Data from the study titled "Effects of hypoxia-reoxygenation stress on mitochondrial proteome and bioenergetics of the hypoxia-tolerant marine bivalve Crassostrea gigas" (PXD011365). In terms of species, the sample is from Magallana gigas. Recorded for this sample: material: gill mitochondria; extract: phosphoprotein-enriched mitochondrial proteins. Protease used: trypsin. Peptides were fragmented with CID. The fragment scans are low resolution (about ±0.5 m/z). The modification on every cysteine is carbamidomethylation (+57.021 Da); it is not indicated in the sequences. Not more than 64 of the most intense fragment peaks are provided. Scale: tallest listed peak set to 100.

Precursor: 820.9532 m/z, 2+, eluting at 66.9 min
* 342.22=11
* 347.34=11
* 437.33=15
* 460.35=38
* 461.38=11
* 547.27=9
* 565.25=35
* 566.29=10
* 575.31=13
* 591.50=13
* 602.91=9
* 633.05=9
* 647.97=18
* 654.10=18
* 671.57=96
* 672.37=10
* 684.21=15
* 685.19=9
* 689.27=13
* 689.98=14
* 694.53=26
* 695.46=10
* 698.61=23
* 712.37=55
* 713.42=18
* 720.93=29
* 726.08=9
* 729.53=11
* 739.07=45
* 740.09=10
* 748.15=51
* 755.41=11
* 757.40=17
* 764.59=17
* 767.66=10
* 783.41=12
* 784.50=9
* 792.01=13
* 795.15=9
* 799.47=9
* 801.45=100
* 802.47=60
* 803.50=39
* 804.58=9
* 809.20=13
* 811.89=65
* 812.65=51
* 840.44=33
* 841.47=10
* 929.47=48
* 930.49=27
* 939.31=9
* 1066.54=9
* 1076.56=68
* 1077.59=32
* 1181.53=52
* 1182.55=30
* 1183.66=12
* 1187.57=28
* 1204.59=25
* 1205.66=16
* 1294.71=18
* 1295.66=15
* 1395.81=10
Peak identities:
y3 +TVK	347.34
y4 +I	460.35
y5 +D	575.31
y7 +PE	801.45
y8 +K	929.47
y9 +F	1076.56
y10 +Q	1204.59
y10++	602.91
y11++ +H	671.57
y12++ +V	720.93
y13++ +S	764.59
b4	437.33
b5 +Q	565.25
b6 +F	712.37
b7 +K	840.44
b9 +PE	1066.54
b10 +D	1181.53
b11 +I	1294.71
b11++	647.97
b12 +T	1395.81
b13++ +V	748.15
y7-H2O	783.41
y10-NH3	1187.57
b5-H2O	547.27
precursor-H2O++	811.89
y4 M+1	461.38
b5 M+1	566.29
b6 M+1	713.42
y7 M+1	802.47
b7 M+1	841.47
y8 M+1	930.49
y9 M+1	1077.59
b10 M+1	1182.55
y10 M+1	1205.66
b11 M+1	1295.66
Candidates, best first:
- LSVHQFKPEDITVK (0.99)
Molecular formula: C75H121N19O22
Calculated mass: 1639.8934 Da
Matched intensity: 70%